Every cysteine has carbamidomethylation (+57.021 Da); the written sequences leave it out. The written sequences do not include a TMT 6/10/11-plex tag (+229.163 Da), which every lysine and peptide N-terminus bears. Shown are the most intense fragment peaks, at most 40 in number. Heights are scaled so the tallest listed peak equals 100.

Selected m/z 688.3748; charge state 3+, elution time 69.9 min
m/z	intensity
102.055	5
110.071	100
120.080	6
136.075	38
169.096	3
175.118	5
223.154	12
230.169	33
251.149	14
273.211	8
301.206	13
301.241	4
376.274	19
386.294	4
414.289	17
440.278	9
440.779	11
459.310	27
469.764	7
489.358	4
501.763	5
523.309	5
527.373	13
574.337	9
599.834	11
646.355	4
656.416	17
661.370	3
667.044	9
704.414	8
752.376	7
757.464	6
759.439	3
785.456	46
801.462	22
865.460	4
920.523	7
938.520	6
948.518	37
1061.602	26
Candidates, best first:
1. AIIEEYLHLNDM[Oxidation]K	99%
Molecular formula: C87[13C]8H153N19[15N]2O27S
Calculated monoisotopic mass: 2062.1175 Da
Intensity explained: 90%
Bonds covered: 11 of 12
Protein: Eukaryotic translation initiation factor 4 gamma 1 (Eif4g1, Q6NZJ6)
Protein positions: 1248-1260
Taxon: Mus musculus
Observed mass: 2062.103 Da
Residues the ladder does not order: N10-D11
Ions assigned:
102.055	5	imm(E)
110.071	100	imm(H)
120.080	6	?
136.075	38	imm(Y)
169.096	3	?
175.118	5	?
223.154	12	internal LH-CO
230.169	33	intact tag
251.149	14	internal LH
273.211	8	a1+
301.206	13	b1+
301.241	4	?
376.274	19	y1+
386.294	4	a2+
414.289	17	b2+
440.278	9	?
440.779	11	?
459.310	27	y2-CH4SO+
469.764	7	y6-CH4SO++
489.358	4	?
501.763	5	y6++
523.309	5	y2+
527.373	13	b3+
574.337	9	y3-CH4SO+
599.834	11	b8++
646.355	4	?
656.416	17	b4+
661.370	3	?
667.044	9	p-CH4SO+++
704.414	8	?
752.376	7	y4+
757.464	6	a5+
759.439	3	?
785.456	46	b5+
801.462	22	y5-CH4SO+
865.460	4	y5+
920.523	7	a6+
938.520	6	y6-CH4SO+
948.518	37	b6+
1061.602	26	b7+

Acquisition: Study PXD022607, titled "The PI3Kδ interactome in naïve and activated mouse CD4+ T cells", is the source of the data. The biological source of the sample is Mus musculus. Recorded for this sample: material: CD4+ T cell blasts; extract: streptavidin affinity purification; mixed: p110δ-AviTag vs control pull-down, unstimulated vs TCR-stimulated. Digestion: trypsin. The instrument in this experiment was Q Exactive Plus; ions were fragmented by HCD.